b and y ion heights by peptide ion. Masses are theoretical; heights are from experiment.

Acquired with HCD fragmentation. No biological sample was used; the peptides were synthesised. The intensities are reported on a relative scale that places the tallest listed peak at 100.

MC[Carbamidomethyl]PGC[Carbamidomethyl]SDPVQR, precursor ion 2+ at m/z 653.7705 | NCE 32
175.1190 6 y1+
292.0784 30 b2+
303.1775 3 y2+
431.1978 2 y7++
499.2987 59 y4+
508.2349 81 y9++
588.2502 8 y10++
614.3256 4 y5+
701.3577 13 y6+
861.3883 9 y7+
918.4098 18 y8+
1015.4626 100 y9+

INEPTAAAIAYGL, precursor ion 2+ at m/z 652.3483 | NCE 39
132.1019 74 y1+
189.1234 100 y2+
228.1343 48 b2+
352.1867 34 y3+
357.1768 24 b3+
626.3144 14 b6+
697.3515 32 b7+
768.3887 66 b8+
881.4727 6 b9+

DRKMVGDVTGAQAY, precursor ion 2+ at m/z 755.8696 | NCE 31
182.0812 57 y1+
253.1183 32 y2+
272.1353 13 b2+
381.1768 17 y3+
400.2303 8 b3+
401.6974 7 b7++
451.2317 5 b8++
452.2140 9 y4+
501.7555 13 b9++
509.2354 3 y5+
530.2662 22 b10++
531.2708 15 b4+
565.7848 45 b11++
610.2831 7 y6+
629.8141 100 b12++
665.3326 48 b13++
687.3607 10 b6+
698.3561 5 y13++
709.3515 3 y7+
802.3876 57 b7+
881.4000 1 y9+
901.4560 32 b8+
980.4683 1 y10+
1002.5037 22 b9+
1059.5251 17 b10+
1130.5623 55 b11+
1258.6208 18 b12+
1329.6580 3 b13+

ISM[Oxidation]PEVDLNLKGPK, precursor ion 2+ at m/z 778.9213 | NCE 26
147.1128 1 y1+
201.1234 1 b2+
301.1870 11 y3+
348.1588 12 b3+
429.2820 2 y4+
542.3661 1 y5+
605.3455 38 y11++
656.4090 2 y6+
673.3225 2 b6+
678.8632 41 y12++
722.3792 26 y13++
769.4930 6 y7+
884.5200 17 y8+
983.5884 10 y9+
1112.6310 2 y10+
1209.6837 100 y11+

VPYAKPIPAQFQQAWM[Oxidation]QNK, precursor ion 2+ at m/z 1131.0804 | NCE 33
197.1284 52 b2+
261.1557 15 y2+
360.1918 56 b3+
389.2143 13 y3+
431.2289 100 b4+
536.2497 28 y4+
559.3239 98 b5+
656.3766 24 b6+
722.3290 29 y5+
746.8537 4 y12++
769.4607 69 b7+
793.3661 18 y6+
915.9696 17 y15++
921.4247 13 y7+
937.5505 4 b9+
951.4882 13 y16++
1001.0062 4 b17++
1065.6091 6 b10+
1081.5463 15 y18++
1196.5518 4 y9+
1212.6776 4 b11+
1340.7361 6 b12+
1492.7002 40 y12+
1702.8370 22 y14+

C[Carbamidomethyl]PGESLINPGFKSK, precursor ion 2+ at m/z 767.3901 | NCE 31
147.1128 6 y1+
234.1448 19 y2+
258.0907 12 b2+
315.1122 29 b3+
362.2398 20 y3+
444.1548 33 b4+
509.3082 8 y4+
531.1868 9 b5+
545.8164 5 y10++
566.3297 8 y5+
638.8484 13 y12++
644.2708 15 b6+
663.3824 100 y6+
687.3748 51 y13++
694.3373 8 b13++
757.3549 15 b7+
777.4254 53 y7+
871.3978 18 b8+
890.5094 44 y8+
1003.5935 20 y9+
1025.4720 6 b10+
1090.6255 53 y10+
1172.5405 5 b11+
1219.6681 11 y11+
1276.6896 27 y12+
1373.7423 2 y13+

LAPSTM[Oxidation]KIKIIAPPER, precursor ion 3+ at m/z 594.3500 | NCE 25
175.1190 8 y1+
185.1284 56 b2+
249.6372 12 y4++
282.1812 1 b3+
285.1557 2 y5++
341.6978 2 y6++
369.2133 1 b4+
398.2398 2 y7++
401.2143 4 y3+
462.2873 5 y8++
493.7888 7 b9++
498.2671 67 y4+
518.8293 3 y9++
550.3308 54 b10++
569.3042 49 y5+
582.8768 1 y10++
606.8729 4 b11++
642.3914 5 b12++
656.3945 2 y11++
682.3882 28 y6+
706.9183 7 y12++
745.3913 1 b7+
750.4343 13 y13++
795.4723 15 y7+
798.9608 100 y14++
803.9655 1 b15++
834.4793 5 y15++
858.4753 1 b8+
923.5673 4 y8+
986.5703 2 b9+
1036.6514 2 y9+
1099.6544 3 b10+

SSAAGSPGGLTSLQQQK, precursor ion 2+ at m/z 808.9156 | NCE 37
147.1128 17 y1+
175.0713 19 b2+
246.1084 40 b3+
275.1714 15 y2+
317.1456 9 b4+
374.1670 10 b5+
403.2299 18 y3+
531.2885 35 y4+
578.8196 26 y11++
644.3726 27 y5+
731.4046 43 y6+
832.4523 50 y7+
1002.5579 20 y9+
1059.5793 37 y10+
1156.6321 100 y11+
1300.6855 14 y13+

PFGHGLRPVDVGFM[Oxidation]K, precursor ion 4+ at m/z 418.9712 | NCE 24
147.1128 7 y1+
220.1080 16 b4++
221.1120 2 y3++
245.1284 3 b2+
248.6188 2 b5++
249.6227 7 y4++
294.1482 5 y2+
299.1569 4 y5++
302.1499 2 b3+
305.1608 2 b6++
321.1837 3 b9+++
359.5261 60 b10+++
383.2114 6 b7++
392.5489 10 b11+++
393.2181 2 y10+++
411.5560 8 b12+++
412.2253 3 y11+++
439.2088 2 b4+
441.2166 12 y3+
454.7310 1 y8++
457.9116 8 y12+++
460.5788 1 b13+++
476.9187 11 y13+++
481.2720 4 b9++
498.2381 44 y4+
509.5906 2 b14+++
525.9415 56 y14+++
532.7815 2 y9++
538.7855 100 b10++
588.3196 9 b11++
589.3235 5 y10++
597.3065 8 y5+
616.8304 25 b12++
617.8343 19 y11++
690.3646 7 b13++
712.3334 1 y6+

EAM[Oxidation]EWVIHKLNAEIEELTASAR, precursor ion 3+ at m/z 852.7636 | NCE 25
175.1190 7 y1+
333.1881 12 y3+
348.1224 12 b3+
404.2252 20 y4+
477.1650 6 b4+
505.2729 40 y5+
570.7789 5 b9++
618.3569 24 y6+
627.3210 13 b10++
663.2443 14 b5+
684.3425 16 b11++
719.8610 21 b12++
747.3995 39 y7+
762.3127 16 b6+
772.9175 30 y14++
784.3823 36 b13++
840.9243 34 b14++
841.4470 100 y15++
875.3968 4 b7+
876.4421 85 y8+
897.9891 49 y16++
905.4456 25 b15++
947.5233 33 y17++
969.9669 18 b16++
989.5262 49 y9+
1012.4557 11 b8+
1026.5089 16 b17++
1040.5629 29 y18++
1105.0842 21 y19++
1118.5688 23 y10+
1189.6060 16 y11+
1303.6488 22 y12+
1416.7329 12 y13+

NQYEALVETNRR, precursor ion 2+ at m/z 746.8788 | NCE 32
175.1190 51 y1+
243.1088 100 b2+
331.2201 5 y2+
387.7145 4 y6++
406.1721 36 b3+
444.2565 5 y7++
445.2630 4 y3+
479.7751 77 y8++
535.2147 18 b4+
544.2964 13 y9++
546.3107 35 y4+
606.2518 22 b5+
625.8280 26 y10++
675.3533 12 y5+
689.8573 16 y11++
719.3359 12 b6+
774.4217 17 y6+
818.4043 5 b7+
887.5057 12 y7+
947.4469 2 b8+
958.5428 17 y8+
1087.5854 13 y9+
1250.6488 16 y10+
1318.6385 13 b11+